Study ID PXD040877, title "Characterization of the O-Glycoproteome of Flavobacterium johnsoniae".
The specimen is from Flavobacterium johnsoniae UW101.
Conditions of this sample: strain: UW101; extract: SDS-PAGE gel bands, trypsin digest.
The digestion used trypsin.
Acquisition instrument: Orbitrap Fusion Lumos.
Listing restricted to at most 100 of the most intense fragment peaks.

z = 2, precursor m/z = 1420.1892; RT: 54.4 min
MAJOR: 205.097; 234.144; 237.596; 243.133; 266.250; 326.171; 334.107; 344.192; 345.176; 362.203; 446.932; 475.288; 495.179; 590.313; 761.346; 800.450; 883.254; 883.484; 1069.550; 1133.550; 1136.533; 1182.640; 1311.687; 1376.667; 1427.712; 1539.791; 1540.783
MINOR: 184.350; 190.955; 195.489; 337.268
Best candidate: GFIEEANGGTLFLDEIGEM(+15.99)PIDLQSK
Posterior probability: 0.90
Chemical formula: C125H195N29O44S
Error: +0.2 ppm
Intensity explained: 75%
Organism: Flavobacterium johnsoniae
What each peak is:
  205.10 b2+
  234.14 y2+
  243.13 int. IE
  326.17 int. PID
  334.11 int. GEM(+15.99)
  344.19 y3-H2O+
  345.18 y3-NH3+
  362.20 y3+
  475.29 y4+
  590.31 y5+
  761.35 b7+
  800.45 y7+
  883.48 y8-CH4SO+
  1069.55 y10-CH4SO+
  1133.55 y10+
  1182.64 y11-CH4SO+
  1539.79 y14-CH4SO+
  1540.78 y14-CH4SO+ isotope